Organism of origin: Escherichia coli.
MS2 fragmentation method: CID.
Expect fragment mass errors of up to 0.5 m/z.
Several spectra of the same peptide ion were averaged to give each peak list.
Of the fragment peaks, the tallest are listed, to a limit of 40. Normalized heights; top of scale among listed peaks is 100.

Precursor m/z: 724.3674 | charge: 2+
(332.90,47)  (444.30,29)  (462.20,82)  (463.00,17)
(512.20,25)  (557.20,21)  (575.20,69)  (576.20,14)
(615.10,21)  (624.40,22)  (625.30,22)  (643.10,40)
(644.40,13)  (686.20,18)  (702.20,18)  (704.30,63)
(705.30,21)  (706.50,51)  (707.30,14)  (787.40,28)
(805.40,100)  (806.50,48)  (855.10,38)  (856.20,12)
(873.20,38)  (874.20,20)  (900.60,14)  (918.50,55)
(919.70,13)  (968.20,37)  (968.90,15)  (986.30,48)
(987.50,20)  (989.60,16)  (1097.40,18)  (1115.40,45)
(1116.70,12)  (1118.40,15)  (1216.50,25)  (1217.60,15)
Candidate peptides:
* SLEEALTELETGR (prob. 0.99)
Formula: C60H102N16O25
Theoretical neutral mass: 1446.7202 Da
Bond coverage: 10 of 12
From protein: NADH-quinone oxidoreductase subunit G (nuoG, P33602)
Residues: 548-560
Taxon: Escherichia coli
Assignments:
- 805.40: y7
- 462.20: y4
- 575.20: y5
- 704.30: y6
- 918.50: y8
- 806.50: y7 isotope
- 986.30: b9
- 332.90: y3
- 1115.40: b10
- 643.10: b6
- 873.20: b8
- 512.20: b5-H2O
- 1216.50: b11
- 625.30: b6-H2O
- 624.40: y11++
- 557.20: y5-H2O
- 705.30: y6 isotope
- 874.20: b8 isotope
- 1097.40: b10-H2O
- 686.20: y6-H2O
- 989.60: y9
- 1118.40: y10
- 1217.60: b11 isotope
- 576.20: y5 isotope